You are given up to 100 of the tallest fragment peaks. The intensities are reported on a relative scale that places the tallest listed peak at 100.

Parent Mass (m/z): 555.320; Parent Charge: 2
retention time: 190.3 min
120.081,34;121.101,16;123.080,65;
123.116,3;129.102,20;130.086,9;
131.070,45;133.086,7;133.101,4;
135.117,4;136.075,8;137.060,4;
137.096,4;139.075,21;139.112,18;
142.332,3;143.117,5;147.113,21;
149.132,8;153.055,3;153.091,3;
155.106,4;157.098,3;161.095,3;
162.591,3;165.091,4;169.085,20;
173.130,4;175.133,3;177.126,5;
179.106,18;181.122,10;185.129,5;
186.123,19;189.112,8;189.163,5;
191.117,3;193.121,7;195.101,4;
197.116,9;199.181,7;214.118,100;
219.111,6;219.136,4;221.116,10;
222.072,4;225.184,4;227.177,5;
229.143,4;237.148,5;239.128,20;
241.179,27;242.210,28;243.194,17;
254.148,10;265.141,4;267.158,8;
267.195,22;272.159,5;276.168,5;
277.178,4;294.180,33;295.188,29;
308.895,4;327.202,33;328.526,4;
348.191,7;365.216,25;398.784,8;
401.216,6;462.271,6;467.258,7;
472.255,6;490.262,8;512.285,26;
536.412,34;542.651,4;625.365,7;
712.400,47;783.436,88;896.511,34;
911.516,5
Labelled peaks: 147.113 = y1, 294.180 = y2, 365.216 = y3, 512.285 = y4, 625.365 = y5, 712.400 = y6, 783.436 = y7, 214.118 = b2, 327.202 = b3, 129.102 = y1-H2O, 130.086 = y1-NH3, 276.168 = y2-H2O, 348.191 = y3-NH3, 467.258 = b5-H2O, 186.123 = a2, 185.129 = int LA, 191.117 = int FA-CO, 219.111 = int FA, 254.148 = int LAS-H2O, 272.159 = int LAS, 120.081 = imm(F)
Suggested sequence: [Carbamyl]-GLLASLFAFK
Confidence: 99%
Molecular formula: C54H84N12O13
Calculated monoisotopic mass: 1108.6281 Da
Backbone bonds with an ion: 8 of 9
Precursor neutral mass: 1108.625 Da

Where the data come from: The biological material was derived from Homo sapiens. Sample conditions: run type: fraction series; strain: HEK293; material: cells; dose: 1 mg peptide; fraction: 04. Peptides were produced with trypsin as the protease. The fragmentation method was HCD.